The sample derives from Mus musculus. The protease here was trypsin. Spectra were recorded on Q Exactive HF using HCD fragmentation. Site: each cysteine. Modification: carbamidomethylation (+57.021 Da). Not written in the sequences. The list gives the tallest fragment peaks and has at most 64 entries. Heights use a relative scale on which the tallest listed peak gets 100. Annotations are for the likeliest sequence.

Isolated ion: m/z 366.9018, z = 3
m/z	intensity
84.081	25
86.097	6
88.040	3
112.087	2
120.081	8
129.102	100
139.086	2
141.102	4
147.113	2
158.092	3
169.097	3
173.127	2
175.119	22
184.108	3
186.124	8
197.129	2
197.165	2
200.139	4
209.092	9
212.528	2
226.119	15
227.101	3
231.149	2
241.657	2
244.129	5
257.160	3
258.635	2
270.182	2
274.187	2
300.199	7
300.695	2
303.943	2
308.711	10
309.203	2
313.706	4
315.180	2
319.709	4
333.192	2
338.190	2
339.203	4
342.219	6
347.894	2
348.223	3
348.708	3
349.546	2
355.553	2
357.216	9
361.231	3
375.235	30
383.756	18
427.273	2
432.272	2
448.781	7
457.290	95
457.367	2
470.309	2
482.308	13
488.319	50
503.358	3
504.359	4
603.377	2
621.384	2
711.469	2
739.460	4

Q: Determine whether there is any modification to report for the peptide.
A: Modifications to report: none.

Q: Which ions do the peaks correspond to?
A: 175.119: y1 +R; 482.308: y4 +PPL; 241.657: y4^2; 319.709: y5^2 +R; 383.756: y6^2 +K; 457.290: y7^2 +F; 347.894: y8^3 +K; 186.124: b2 +GK; 333.192: b3 +F; 231.149: b4^2 +K; 158.092: y1-NH3; 621.384: y5-NH3; 448.781: y7-NH3^2; 169.097: b2-NH3; 315.180: b3-H2O; 361.231: p-NH3^3; 432.272: internal FKR; 84.081: imm(K-NH3); 86.097: imm(L/I); 112.087: imm(R-NH3); 120.081: imm(F)

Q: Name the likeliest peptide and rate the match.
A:
  GKFKRPPLR (high, 99%)